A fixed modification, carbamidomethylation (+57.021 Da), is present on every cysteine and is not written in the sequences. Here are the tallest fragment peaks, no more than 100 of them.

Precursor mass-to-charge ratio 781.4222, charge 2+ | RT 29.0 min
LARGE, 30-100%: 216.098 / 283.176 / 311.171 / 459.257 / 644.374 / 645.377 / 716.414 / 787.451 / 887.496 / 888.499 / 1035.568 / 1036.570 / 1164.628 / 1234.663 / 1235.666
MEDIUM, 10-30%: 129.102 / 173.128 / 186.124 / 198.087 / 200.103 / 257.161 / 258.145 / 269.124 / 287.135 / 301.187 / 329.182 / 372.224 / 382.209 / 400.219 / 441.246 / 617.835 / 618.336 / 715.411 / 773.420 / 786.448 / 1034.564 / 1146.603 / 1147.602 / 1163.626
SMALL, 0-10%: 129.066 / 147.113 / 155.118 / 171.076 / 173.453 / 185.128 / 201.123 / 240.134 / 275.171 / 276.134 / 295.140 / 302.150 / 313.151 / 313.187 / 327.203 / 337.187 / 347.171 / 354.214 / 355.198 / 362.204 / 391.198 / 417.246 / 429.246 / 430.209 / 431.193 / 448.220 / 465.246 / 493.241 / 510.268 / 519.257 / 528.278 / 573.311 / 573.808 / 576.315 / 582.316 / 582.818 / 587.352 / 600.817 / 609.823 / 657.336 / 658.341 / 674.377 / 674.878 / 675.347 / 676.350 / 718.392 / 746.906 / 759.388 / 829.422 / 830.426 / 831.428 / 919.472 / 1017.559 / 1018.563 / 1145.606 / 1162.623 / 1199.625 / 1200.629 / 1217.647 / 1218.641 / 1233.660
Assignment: AGSIAQFTAAGKPSQK
Reliability: confident
Formula: C68H112N20O22 | Precursor mass error: +2.5 ppm | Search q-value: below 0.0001 | From protein: Pyruvate-ferredoxin/flavodoxin oxidoreductase (por, A0AA86AQI5) | Residues the ladder does not order: A1-G2
Annotated peaks: 147.113 is y1 +K | 275.171 is y2 +Q | 362.204 is y3 +S | 459.257 is y4 +P | 587.352 is y5 +K | 644.374 is y6 +G | 715.411 is y7 +A | 786.448 is y8 +A | 887.496 is y9 +T | 1034.564 is y10 +F | 1162.623 is y11 +Q | 1233.660 is y12 +A | 129.066 is b2 +AG | 216.098 is b3 +S | 329.182 is b4 +I | 400.219 is b5 +A | 528.278 is b6 +Q | 675.347 is b7 +F | 1200.629 is b13 | 600.817 is b13^2 | 129.102 is y1-H2O | 257.161 is y2-H2O | 258.145 is y2-NH3 | 441.246 is y4-H2O | 1145.606 is y11-NH3 | 198.087 is b3-H2O | 311.171 is b4-H2O | 382.209 is b5-H2O | 510.268 is b6-H2O | 657.336 is b7-H2O | 829.422 is b9-H2O | 301.187 is a4 | 372.224 is a5 | 200.103 is internal AAG | 283.176 is internal GKP | 295.140 is internal PSQ-H2O | 313.151 is internal PSQ | 313.187 is internal IAQ | 347.171 is internal AQF | 354.214 is internal AGKP | 391.198 is internal FTAA | 448.220 is internal AQFT

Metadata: The study covers Sulfurospirillum multivorans and Sulfurospirillum cavolei NBRC 109482. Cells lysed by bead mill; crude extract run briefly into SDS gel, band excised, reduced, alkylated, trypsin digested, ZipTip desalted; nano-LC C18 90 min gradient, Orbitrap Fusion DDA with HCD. Recorded for this sample: material: cells; extract: crude extract, short SDS gel cleanup. Peptides were produced with trypsin as the protease. Setup: Orbitrap Fusion, HCD.